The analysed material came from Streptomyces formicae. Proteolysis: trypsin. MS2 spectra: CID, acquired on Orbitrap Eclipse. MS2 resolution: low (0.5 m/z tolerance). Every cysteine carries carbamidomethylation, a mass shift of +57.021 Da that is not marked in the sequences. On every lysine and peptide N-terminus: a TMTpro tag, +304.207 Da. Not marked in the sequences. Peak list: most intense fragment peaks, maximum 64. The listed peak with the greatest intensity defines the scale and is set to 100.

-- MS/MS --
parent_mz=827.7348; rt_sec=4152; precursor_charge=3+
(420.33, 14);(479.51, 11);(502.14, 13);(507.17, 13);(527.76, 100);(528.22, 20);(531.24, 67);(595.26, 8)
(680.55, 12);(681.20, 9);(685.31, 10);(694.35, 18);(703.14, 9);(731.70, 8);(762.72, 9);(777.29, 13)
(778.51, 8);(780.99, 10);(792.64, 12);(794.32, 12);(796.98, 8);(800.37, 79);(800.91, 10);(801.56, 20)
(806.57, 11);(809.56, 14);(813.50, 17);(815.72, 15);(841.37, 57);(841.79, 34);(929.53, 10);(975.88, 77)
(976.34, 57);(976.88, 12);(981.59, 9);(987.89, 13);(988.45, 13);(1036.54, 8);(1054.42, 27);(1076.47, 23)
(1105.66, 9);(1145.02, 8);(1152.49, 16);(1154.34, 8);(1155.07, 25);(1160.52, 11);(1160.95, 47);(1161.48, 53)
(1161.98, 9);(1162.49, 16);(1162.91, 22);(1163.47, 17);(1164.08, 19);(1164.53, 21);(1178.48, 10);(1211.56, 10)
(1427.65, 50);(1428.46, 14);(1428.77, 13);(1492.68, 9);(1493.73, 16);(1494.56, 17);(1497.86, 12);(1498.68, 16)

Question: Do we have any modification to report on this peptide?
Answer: Nope.

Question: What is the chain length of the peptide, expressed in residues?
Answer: The peptide has 19 residues.

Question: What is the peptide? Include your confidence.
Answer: SDREFDYSTFEPGDGVSIR
Confidence: secure, 99%

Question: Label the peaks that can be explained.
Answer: 507.17 is b2, 527.76 is b6^2+, 531.24 is y5, 685.31 is y7-18, 694.35 is b9-18^2+, 777.29 is b10^2+, 800.37 is y8, 841.37 is b11^2+, 929.53 is y9, 975.88 is b14^2+, 987.89 is y17^2+, 1036.54 is y18-18^2+ or b6-18, 1054.42 is b6, 1076.47 is y10, 1145.02 is b18-18^2+, 1160.52 is y11-17, 1427.65 is y13, 1428.46 is y13 isotope

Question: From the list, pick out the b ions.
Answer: b2, b6, b10, b11 and b14.

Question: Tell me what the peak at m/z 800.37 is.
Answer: The ion observed at m/z 800.37 is y8. It represents the last 8 residues (PGDGVSIR), charge 1+.

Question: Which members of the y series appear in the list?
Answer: y5, y8, y9, y10, y13 and y17.